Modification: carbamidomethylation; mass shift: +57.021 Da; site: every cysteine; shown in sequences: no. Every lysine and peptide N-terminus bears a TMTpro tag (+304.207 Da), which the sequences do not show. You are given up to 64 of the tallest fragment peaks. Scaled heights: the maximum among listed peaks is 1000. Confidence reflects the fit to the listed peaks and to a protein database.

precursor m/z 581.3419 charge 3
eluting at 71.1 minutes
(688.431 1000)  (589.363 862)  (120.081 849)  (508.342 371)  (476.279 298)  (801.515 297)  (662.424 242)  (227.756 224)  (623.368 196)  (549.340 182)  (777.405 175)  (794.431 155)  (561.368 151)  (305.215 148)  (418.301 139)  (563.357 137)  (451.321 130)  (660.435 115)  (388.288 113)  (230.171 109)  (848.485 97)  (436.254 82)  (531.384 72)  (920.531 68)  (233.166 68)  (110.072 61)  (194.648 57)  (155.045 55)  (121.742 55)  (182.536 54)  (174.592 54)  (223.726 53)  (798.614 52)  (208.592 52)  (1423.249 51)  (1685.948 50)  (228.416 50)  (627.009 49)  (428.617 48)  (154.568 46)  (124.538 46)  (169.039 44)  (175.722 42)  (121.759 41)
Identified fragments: 451.32 = y1; 508.34 = y2; 623.37 = y3; 794.43 = y5; 476.28 = b2; 589.36 = b3; 688.43 = b4; 801.52 = b5; 777.41 = y5-NH3; 561.37 = a3; 660.44 = a4; 120.08 = imm F; 305.22 = tag ion
Top hit: NGLVLFGNDGK
Match confidence: 99%
Competing matches: none found
Mods: only the fixed ones
Formula: C66[13C]14H130N16[15N]4O22
Calculated monoisotopic mass: 1741.0020 Da
Error: +1.1 ppm
Explained intensity: 66%
Bonds covered: 8 of 10
Protein match: Mitochondrial 10-formyltetrahydrofolate dehydrogenase (ALDH1L2, Q3SY69)
Location: 296-306

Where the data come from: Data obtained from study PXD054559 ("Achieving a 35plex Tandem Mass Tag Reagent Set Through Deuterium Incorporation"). The sample originates from Homo sapiens. Sample details: material: cells. The peptides result from digestion with trypsin. Fragmentation | HCD.